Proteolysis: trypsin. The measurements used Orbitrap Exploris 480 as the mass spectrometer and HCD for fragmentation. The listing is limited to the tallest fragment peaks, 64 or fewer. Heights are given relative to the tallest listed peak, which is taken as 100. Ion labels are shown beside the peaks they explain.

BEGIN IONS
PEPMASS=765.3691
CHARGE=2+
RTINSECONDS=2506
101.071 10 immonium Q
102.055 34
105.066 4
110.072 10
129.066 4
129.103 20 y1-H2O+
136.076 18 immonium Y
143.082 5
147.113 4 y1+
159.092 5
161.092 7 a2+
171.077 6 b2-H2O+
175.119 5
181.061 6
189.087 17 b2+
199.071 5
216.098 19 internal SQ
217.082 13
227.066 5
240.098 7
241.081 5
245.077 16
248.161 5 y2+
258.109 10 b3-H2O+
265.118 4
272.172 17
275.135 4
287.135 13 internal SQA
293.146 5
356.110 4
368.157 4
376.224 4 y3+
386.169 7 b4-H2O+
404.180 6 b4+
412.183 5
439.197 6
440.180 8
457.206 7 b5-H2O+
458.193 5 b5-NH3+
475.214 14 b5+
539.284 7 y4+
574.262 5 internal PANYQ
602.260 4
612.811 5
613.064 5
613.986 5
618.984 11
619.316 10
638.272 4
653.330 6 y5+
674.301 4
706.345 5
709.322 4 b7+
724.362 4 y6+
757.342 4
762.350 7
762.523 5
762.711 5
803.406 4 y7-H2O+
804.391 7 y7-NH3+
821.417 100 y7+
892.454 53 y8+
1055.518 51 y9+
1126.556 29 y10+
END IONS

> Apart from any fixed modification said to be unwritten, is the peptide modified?
Modifications to report: none.

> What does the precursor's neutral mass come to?
Subtract 1.00728 from the m/z and multiply the result by 2: 1528.724 Da.

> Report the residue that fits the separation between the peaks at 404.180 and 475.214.
The distance between the peaks is 71.034, which fits the residue mass of alanine (A), 71.037.

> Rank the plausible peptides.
{"STSQAYAPANYQTK": 0.99}

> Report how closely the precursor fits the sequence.
Compared with the calculated m/z (765.3652), the error amounts to +5.1 ppm.

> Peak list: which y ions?
y1, y2, y3, y4, y5, y6, y7, y8, y9 and y10.

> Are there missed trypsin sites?
No, none.

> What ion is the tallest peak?
You are looking at y7+ at m/z 821.417, which corresponds to the last 7 residues (PANYQTK), charge 1+.